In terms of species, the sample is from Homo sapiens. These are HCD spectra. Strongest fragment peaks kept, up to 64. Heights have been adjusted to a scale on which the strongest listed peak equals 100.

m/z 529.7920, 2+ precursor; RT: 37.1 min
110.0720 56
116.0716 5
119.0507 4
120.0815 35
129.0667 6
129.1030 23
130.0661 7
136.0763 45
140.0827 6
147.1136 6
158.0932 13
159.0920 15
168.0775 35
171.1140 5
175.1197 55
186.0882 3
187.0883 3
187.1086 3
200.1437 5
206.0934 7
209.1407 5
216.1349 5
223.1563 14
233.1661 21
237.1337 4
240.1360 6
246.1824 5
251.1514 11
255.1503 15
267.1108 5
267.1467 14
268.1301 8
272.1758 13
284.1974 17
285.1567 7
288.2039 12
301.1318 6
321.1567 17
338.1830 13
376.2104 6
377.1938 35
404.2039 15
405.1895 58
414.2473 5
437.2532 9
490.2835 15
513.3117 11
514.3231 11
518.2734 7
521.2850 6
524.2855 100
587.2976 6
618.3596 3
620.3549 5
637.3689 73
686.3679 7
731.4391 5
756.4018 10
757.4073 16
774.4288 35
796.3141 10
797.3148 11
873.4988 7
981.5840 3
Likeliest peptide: QGVHISVYR
Confidence: 0.99
Chemical formula: C47H75N15O13 | Monoisotopic mass: 1057.5669 Da | Error: +2.4 ppm | Share of listed intensity explained: 63% | Backbone bonds with an ion: 7 of 8 | Taxon: Homo sapiens | Measured neutral mass: 1057.569 Da | Order taken from the database: Q1-G2
Peak annotations: 175.12: y1 | 338.18: y2 | 437.25: y3 | 524.29: y4 | 637.37: y5 | 774.43: y6 | 873.50: y7 | 186.09: b2 | 285.16: b3 | 321.16: y2-17 | 757.41: y6-17 | 168.08: b2-18 | 267.15: b3-18 | 268.13: b3-17 | 404.20: b4-18 | 405.19: b4-17 | 518.27: b5-17 | 158.09: a2 | 521.29: p-17^2 | 187.11: internal SV | 209.14: internal VH-28 | 223.16: internal HI-28 | 237.13: internal VH | 251.15: internal HI | 110.07: Imm-H | 136.08: Imm-Y